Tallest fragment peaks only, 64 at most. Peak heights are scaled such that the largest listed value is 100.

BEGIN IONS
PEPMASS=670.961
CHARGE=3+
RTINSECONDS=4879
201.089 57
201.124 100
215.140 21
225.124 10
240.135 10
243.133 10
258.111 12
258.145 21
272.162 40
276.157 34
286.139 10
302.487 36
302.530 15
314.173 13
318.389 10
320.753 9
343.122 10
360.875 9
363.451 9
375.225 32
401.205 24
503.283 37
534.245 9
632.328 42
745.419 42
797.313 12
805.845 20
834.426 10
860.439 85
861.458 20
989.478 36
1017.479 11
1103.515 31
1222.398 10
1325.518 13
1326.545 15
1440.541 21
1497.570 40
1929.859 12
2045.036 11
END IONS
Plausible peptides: {"SLAELGDC(cys)NEDLEQVEK": "strong, 85%"}
Molecular formula: C80H131N21O35S2
Calculated mass: 2009.8558 Da
Bond coverage: 13 of 16
Residues the ladder does not order: S1-L2, G6-D7, E16-K17
Labelled peaks:
276.157 y2 +EK
375.225 y3 +V
503.283 y4 +Q
632.328 y5 +E
745.419 y6 +L
860.439 y7 +D
989.478 y8 +E
1103.515 y9 +N
1325.518 y10 +C(cys)
1497.570 y12 +GD
805.845 y13²⁺ +L
201.124 b2 +SL
272.162 b3 +A
401.205 b4 +E
258.145 y2-H2O
797.313 y13-NH3²⁺
201.089 int. AE
215.140 int. EL-CO
225.124 int. EL-H2O
243.133 int. EL
258.111 int. EQ
286.139 int. LGD
314.173 int. LAE

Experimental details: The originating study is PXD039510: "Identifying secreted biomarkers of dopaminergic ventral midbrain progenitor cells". Organism: Homo sapiens. Sample conditions: method: label-free LC-MS/MS, Q Exactive HF-X. Proteins were cut into peptides with trypsin. Precursor fragmentation: HCD.